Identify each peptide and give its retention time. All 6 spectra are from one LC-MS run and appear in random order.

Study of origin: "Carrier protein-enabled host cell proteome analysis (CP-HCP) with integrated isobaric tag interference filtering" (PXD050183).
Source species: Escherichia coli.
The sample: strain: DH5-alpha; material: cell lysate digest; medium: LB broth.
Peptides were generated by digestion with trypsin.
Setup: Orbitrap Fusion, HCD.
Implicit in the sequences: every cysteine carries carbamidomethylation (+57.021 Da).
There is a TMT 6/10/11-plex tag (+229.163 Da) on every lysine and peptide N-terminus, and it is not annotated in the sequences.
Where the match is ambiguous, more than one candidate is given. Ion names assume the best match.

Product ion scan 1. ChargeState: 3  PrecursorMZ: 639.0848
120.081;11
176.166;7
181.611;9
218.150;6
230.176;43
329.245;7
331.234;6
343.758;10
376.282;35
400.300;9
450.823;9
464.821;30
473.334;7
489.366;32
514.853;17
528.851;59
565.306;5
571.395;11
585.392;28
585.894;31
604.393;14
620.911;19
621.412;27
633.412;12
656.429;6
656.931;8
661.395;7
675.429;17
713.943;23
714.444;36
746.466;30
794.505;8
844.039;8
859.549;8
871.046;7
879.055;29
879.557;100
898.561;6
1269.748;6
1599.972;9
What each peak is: 376.282 is y1 +K, 489.366 is y2 +I, 604.393 is y3 +D, 675.429 is y4 +A, 746.466 is y5 +A, 859.549 is y6 +I, 329.245 is b1 +V, 343.758 is b2(2+) +K, 400.300 is b3(2+) +L, 464.821 is b4(2+) +E, 528.851 is b5(2+) +Q, 585.392 is b6(2+) +I, 620.911 is b7(2+) +A, 656.429 is b8(2+) +A, 713.943 is b9(2+) +D, 633.412 is p-17(3+), 585.894 is b6(2+) iso1, 621.412 is b7(2+) iso1, 656.931 is b8(2+) iso1, 714.444 is b9(2+) iso1
Best match: VKLEQIAADIK
Match confidence: confident, 99%
Eluted at 74.3 min

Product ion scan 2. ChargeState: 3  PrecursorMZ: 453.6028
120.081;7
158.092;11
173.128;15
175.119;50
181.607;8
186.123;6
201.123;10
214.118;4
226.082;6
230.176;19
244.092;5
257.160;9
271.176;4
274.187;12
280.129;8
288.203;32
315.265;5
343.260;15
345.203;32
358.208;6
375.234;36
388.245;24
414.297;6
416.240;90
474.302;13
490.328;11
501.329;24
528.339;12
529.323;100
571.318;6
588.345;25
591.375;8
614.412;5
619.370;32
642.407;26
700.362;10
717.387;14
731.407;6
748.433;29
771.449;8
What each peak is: 175.119 is y1 +R, 274.187 is y2 +V, 375.234 is y3 +T, 474.302 is y4 +V, 588.345 is y5 +N, 717.387 is y6 +E, 416.240 is b2 +DA, 529.323 is b3 +L, 642.407 is b4 +L, 771.449 is b5 +E, 158.092 is y1-17, 257.160 is y2-17, 358.208 is y3-17, 571.318 is y5-17, 700.362 is y6-17, 501.329 is a3, 173.128 is internal VT-28, 186.123 is internal NV-28, 201.123 is internal VT, 214.118 is internal NV, 226.082 is internal EN-18, 244.092 is internal EN
Best match: DALLENVTVR
Match confidence: confident, 99%
Eluted at 25.7 min

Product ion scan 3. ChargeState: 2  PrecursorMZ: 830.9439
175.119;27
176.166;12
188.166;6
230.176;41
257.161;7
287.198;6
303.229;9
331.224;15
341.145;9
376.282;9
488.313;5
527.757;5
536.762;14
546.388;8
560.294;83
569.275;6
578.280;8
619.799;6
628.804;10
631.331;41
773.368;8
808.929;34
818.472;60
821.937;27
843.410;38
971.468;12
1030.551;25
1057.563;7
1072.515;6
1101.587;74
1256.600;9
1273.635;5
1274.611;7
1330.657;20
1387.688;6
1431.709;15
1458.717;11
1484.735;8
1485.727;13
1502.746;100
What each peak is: 175.119 is y1 +R, 488.313 is y4 +TIV, 818.472 is y7 +QTT, 1030.551 is y9 +PD, 1101.587 is y10 +A, 1273.635 is y12 +GD, 1330.657 is y13 +G, 331.224 is b1 +T, 560.294 is b4 +GGD, 631.331 is b5 +A, 843.410 is b7 +PD, 971.468 is b8 +Q, 1072.515 is b9 +T, 1274.611 is b11 +TT, 1387.688 is b12 +I, 257.161 is y2-17, 628.804 is y12-17(2+), 1256.600 is b11-18, 821.937 is p-18(2+), 341.145 is internal PDQ
Best match: TGGDAPDQTTTIVR
Match confidence: confident, 99%
Eluted at 6.1 min

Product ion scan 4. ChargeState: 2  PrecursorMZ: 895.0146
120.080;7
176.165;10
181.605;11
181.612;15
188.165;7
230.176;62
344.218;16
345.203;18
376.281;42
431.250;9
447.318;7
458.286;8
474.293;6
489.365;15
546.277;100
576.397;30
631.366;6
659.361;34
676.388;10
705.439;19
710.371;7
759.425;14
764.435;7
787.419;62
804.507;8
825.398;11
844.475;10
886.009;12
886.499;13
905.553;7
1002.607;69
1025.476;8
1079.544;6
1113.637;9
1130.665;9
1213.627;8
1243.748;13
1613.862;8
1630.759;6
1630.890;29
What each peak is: 376.281 is y1 +K, 489.365 is y2 +L, 576.397 is y3 +S, 705.439 is y4 +E, 804.507 is y5 +V, 905.553 is y6 +T, 1002.607 is y7 +P, 1130.665 is y8 +Q, 1243.748 is y9 +I, 344.218 is b1 +N, 431.250 is b2 +S, 546.277 is b3 +D, 659.361 is b4 +I, 787.419 is b5 +Q, 1213.627 is b9, 1113.637 is y8-17, 631.366 is a4, 759.425 is a5, 886.009 is p-18(2+), 886.499 is p-17(2+)
Best match: NSDIQPTVESLK
Match confidence: confident, 99%
Eluted at 20.0 min

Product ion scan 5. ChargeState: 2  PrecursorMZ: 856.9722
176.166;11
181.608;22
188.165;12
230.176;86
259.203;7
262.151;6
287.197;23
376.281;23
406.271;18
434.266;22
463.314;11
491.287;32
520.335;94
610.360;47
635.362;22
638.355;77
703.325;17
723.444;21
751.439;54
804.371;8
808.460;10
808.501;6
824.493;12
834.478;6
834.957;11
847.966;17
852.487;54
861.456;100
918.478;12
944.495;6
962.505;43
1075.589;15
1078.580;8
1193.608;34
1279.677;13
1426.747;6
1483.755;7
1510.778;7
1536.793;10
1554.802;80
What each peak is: 376.281 is y1 +K, 463.314 is y2 +S, 520.335 is y3 +G, 635.362 is y4 +D, 861.456 is y6 +PE, 962.505 is y7 +T, 1075.589 is y8 +I, 1279.677 is y10 +GF, 1426.747 is y11 +F, 287.197 is b1 +G, 434.266 is b2 +F, 491.287 is b3 +G, 638.355 is b4 +F, 751.439 is b5 +I, 852.487 is b6 +T, 1078.580 is b8 +PE, 1193.608 is b9 +D, 944.495 is y7-18, 834.478 is b6-18, 259.203 is a1, 406.271 is a2, 610.360 is a4, 723.444 is a5, 824.493 is a6, 847.966 is p-18(2+)
Best match: GFGFITPEDGSK
Match confidence: confident, 99%
Eluted at 49.1 min

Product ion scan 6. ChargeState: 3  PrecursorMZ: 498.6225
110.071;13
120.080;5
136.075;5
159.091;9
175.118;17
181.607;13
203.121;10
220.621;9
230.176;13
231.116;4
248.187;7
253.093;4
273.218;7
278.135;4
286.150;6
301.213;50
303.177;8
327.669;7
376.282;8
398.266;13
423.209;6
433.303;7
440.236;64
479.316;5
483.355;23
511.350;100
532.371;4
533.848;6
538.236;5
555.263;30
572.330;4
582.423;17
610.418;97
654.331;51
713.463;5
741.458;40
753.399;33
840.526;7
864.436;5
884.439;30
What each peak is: 175.118 is y1 +R, 303.177 is y2 +Q, 440.236 is y3 +H, 220.621 is y3(2+), 555.263 is y4 +D, 278.135 is y4(2+), 654.331 is y5 +V, 327.669 is y5(2+), 753.399 is y6 +V, 884.439 is y7 +M, 741.458 is b5, 840.526 is b6 +V, 286.150 is y2-17, 423.209 is y3-17, 538.236 is y4-17, 203.121 is internal VM-28, 231.116 is internal VM, 253.093 is internal DH, 110.071 is immonium H
Best match: APLVMVVDHQR
Match confidence: confident, 99%
Eluted at 18.6 min